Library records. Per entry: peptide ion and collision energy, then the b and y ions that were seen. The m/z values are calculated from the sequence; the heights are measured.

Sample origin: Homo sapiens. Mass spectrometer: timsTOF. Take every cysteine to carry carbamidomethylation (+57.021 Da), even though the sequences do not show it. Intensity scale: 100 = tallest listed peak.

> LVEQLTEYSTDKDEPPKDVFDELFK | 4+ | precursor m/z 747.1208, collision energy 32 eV
213.1598;38 [b2]
342.2024;15 [b3]
407.2653;34 [y3]
449.2395;82 [y7 2+]
470.2609;46 [b4]
536.3079;26 [y4]
619.3268;47 [y10 2+]
651.3348;41 [y5]
667.8531;54 [y11 2+]
732.3745;44 [y12 2+]
761.8672;100 [b13 2+]
798.4033;43 [y6]
987.4888;55 [b17 2+]
1005.4888;32 [y17 2+]
1012.4986;29 [y8]
1087.0204;45 [y18 2+]
1151.5417;39 [y19 2+]
1202.0656;51 [y20 2+]
1237.6464;48 [y10]
1334.6991;26 [y11]

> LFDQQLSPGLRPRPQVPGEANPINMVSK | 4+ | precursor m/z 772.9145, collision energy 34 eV
261.1598;61 [b2]
376.1867;33 [b3]
394.7204;58 [y7 2+]
464.2537;100 [y4]
487.2604;85 [y9 2+]
504.2453;50 [b4]
578.2966;75 [y5]
580.2924;61 [y11 2+]
632.3038;29 [b5]
691.3807;59 [y6]
745.3879;33 [b6]
754.9202;64 [b13 2+]
788.4335;57 [y7]
832.4199;44 [b7]
917.0101;37 [b16 2+]
929.4727;31 [b8]
994.0472;43 [b18 2+]
1151.1085;46 [b21 2+]

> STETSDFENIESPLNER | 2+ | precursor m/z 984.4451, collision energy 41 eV
418.2045;100 [y3]
419.1772;29 [b4]
506.2093;86 [b5]
531.2885;96 [y4]
621.2362;58 [b6]
628.3413;75 [y5]
715.3734;61 [y6]
768.3046;41 [b7]
844.4159;49 [y7]
957.5000;34 [y8]
1071.5430;48 [y9]
1124.4742;48 [b10]
1200.5854;71 [y10]
1253.5168;44 [b11]
1340.5488;44 [b12]
1347.6539;31 [y11]
1462.6809;32 [y12]
1549.7129;44 [y13]

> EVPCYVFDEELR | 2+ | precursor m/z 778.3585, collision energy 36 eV
288.2030;70 [y2]
326.1711;62 [b3]
417.2456;43 [y3]
546.2882;36 [y4]
661.3151;85 [y5]
748.3334;58 [b6]
808.3835;92 [y6]
907.4520;70 [y7]
1070.5153;54 [y8]
1230.5459;41 [y9]
1268.5140;26 [b10]
1327.5988;100 [y10]

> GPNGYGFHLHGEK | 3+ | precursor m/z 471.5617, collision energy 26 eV
326.1459;9 [b4]
333.1768;26 [y3]
360.6930;16 [y6 2+]
462.7379;41 [y8 2+]
470.2358;24 [y4]
472.2247;39 [b9 2+]
489.2092;18 [b5]
544.2696;44 [y9 2+]
572.7803;39 [y10 2+]
583.3198;8 [y5]
629.8018;100 [y11 2+]
633.7861;32 [b12 2+]
678.3282;35 [y12 2+]
720.3787;21 [y6]
830.3580;21 [b8]
867.4471;38 [y7]
924.4686;8 [y8]

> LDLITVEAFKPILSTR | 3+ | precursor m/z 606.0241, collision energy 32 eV
229.1183;18 [b2]
342.2024;41 [b3]
455.2864;22 [b4]
476.2827;25 [y4]
516.8137;24 [y9 2+]
581.3350;47 [y10 2+]
589.3668;32 [y5]
630.8691;25 [y11 2+]
681.3930;100 [y12 2+]
686.4196;58 [y6]
737.9351;73 [y13 2+]
794.4771;30 [y14 2+]
814.5145;17 [y7]
851.9905;51 [y15 2+]
961.5829;23 [y8]
1032.6200;19 [y9]
1161.6626;16 [y10]
1361.7787;14 [y12]

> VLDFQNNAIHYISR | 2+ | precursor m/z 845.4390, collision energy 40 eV
328.1867;22 [b3]
375.2350;58 [y3]
538.2984;58 [y4]
603.3137;26 [b5]
675.3573;73 [y5]
788.4413;48 [y6]
831.3995;40 [b7]
859.4785;78 [y7]
973.5214;38 [y8]
1015.5208;31 [b9]
1087.5643;72 [y9]
1215.6229;100 [y10]
1315.6429;26 [b11]
1362.6913;27 [y11]
1428.7271;31 [b12]
1477.7183;24 [y12]

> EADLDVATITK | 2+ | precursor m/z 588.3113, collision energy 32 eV
248.1605;39 [y2]
316.1139;38 [b3]
361.2445;43 [y3]
462.2922;40 [y4]
533.3293;50 [y5]
544.2249;40 [b5]
632.3978;99 [y6]
643.2933;36 [b6]
747.4247;100 [y7]
815.3781;20 [b8]
860.5088;50 [y8]
975.5357;36 [y9]
1046.5729;17 [y10]

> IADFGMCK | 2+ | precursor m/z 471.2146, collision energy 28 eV
300.1554;14 [b3]
307.1435;13 [y2]
438.1839;18 [y3]
495.2054;35 [y4]
642.2738;62 [y5]
757.3008;100 [y6]
828.3379;75 [y7]

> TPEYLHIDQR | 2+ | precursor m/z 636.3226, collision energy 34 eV
303.1775;91 [y2]
328.1503;61 [b3]
418.2045;32 [y3]
491.2137;44 [b4]
531.2885;19 [y4]
604.2977;13 [b5]
668.3475;100 [y5]
741.3566;23 [b6]
781.4315;58 [y6]
854.4407;23 [b7]
944.4948;44 [y7]
969.4677;32 [b8]
1073.5375;33 [y8]
1170.5902;9 [y9]